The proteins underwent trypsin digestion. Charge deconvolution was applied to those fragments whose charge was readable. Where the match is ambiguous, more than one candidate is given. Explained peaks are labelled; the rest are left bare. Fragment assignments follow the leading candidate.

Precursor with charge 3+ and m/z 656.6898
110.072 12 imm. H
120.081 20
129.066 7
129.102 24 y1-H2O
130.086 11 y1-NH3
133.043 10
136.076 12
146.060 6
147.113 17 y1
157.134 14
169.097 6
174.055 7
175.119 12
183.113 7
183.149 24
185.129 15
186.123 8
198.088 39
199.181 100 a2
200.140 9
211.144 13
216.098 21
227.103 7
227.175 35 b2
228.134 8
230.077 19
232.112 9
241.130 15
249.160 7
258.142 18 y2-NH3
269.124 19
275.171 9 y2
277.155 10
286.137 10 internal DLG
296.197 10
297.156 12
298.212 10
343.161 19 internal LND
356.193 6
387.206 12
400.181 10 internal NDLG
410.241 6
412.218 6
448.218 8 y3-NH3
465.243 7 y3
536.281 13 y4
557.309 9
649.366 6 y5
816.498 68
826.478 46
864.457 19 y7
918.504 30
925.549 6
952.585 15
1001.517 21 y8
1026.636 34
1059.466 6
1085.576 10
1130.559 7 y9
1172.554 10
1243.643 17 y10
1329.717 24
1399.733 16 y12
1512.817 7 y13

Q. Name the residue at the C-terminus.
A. Lysine, K.

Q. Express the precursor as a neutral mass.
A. Using (m/z − 1.00728) × 3, the mass is 1967.048 Da.

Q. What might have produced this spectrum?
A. LLNDLGVLEHSQLAW(kyn)QK - highly likely, 90%

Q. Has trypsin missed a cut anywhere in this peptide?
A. The peptide contains none.